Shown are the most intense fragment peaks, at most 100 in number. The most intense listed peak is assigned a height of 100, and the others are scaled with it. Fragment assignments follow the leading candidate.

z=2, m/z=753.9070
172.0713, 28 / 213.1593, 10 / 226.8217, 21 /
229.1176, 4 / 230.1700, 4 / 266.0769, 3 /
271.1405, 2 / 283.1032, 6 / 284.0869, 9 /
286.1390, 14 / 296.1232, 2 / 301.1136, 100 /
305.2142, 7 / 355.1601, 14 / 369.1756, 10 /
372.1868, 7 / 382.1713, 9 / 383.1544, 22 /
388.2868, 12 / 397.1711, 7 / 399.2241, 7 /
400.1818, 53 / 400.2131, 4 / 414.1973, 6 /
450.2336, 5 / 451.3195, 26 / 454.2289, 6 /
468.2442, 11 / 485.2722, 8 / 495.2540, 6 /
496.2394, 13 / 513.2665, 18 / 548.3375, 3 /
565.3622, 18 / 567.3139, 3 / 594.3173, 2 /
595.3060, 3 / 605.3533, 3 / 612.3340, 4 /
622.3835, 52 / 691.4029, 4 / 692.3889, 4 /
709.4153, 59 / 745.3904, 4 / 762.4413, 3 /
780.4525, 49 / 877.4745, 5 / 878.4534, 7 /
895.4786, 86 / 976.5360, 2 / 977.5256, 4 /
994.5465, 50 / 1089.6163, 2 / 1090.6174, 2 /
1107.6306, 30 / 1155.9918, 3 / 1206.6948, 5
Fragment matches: 451.3195 is y1 +K(tmtpro) | 565.3622 is y2 +N | 622.3835 is y3 +G | 709.4153 is y4 +S | 780.4525 is y5 +A | 895.4786 is y6 +D | 994.5465 is y7 +V | 1107.6306 is y8 +L | 1206.6948 is y9 +V | 172.0713 is b2 +NG | 301.1136 is b3 +E | 400.1818 is b4 +V | 513.2665 is b5 +L | 612.3340 is b6 +V | 548.3375 is y2-NH3 | 605.3533 is y3-NH3 | 691.4029 is y4-H2O | 692.3889 is y4-NH3 | 762.4413 is y5-H2O | 877.4745 is y6-H2O | 878.4534 is y6-NH3 | 976.5360 is y7-H2O | 977.5256 is y7-NH3 | 1089.6163 is y8-H2O | 283.1032 is b3-H2O | 284.0869 is b3-NH3 | 382.1713 is b4-H2O | 383.1544 is b4-NH3 | 495.2540 is b5-H2O | 496.2394 is b5-NH3 | 594.3173 is b6-H2O | 595.3060 is b6-NH3 | 372.1868 is a4 | 485.2722 is a5 | 745.3904 is precursor-NH3++ | 213.1593 is int(VL) | 229.1176 is int(EV) | 286.1390 is int(GEV) | 399.2241 is int(GEVL) | 305.2142 is cleaved tag | 1090.6174 is y8-H2O M+1
First choice: NGEVLVDASGNK(tmtpro) [secure, 99%]
PTMs: a TMTpro tag on K12; Chemical formula: C57[13C]7H108N16[15N]2O23; Share of listed intensity explained: 87%; Bonds covered: 10 of 11; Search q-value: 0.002; Protein: PA14 domain-containing protein (Bd3184, Q6MIH4); Taxon: Bdellovibrio bacteriovorus; Measured neutral mass: 1505.799 Da; Order not fixed by the main ion series: N1-G2

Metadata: Proteolytic enzyme: trypsin. The peptides were measured on Orbitrap Fusion Lumos.